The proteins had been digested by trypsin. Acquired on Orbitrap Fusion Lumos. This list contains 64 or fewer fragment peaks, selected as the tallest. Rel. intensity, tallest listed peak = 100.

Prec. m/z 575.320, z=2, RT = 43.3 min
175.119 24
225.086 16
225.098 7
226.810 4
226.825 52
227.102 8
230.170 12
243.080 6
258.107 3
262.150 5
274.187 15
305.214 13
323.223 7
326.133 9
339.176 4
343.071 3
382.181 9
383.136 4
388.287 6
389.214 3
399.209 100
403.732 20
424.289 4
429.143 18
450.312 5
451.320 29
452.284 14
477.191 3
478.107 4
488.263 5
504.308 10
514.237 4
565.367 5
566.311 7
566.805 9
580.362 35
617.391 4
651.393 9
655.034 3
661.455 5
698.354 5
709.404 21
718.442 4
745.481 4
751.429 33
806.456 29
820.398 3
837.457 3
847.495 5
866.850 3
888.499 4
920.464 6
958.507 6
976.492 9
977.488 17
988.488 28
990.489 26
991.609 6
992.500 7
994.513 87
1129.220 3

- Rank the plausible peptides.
  (tmtpro)-FLADHSR
Posterior probability: 99%

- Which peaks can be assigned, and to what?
  175.119 [y1]; 262.150 [y2]; 305.214 [tag ion]; 382.181 [y3-NH3]; 399.209 [y3]; 424.289 [a1]; 452.284 [b1]; 488.263 [b6++]; 514.237 [y4]; 565.367 [b2]; 566.311 [prec-H2O++]; 566.805 [prec-NH3++]; 698.354 [y6]; 751.429 [b4]

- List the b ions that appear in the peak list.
  b1, b2, b4 and b6.

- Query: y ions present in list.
  y1, y2, y3, y4 and y6.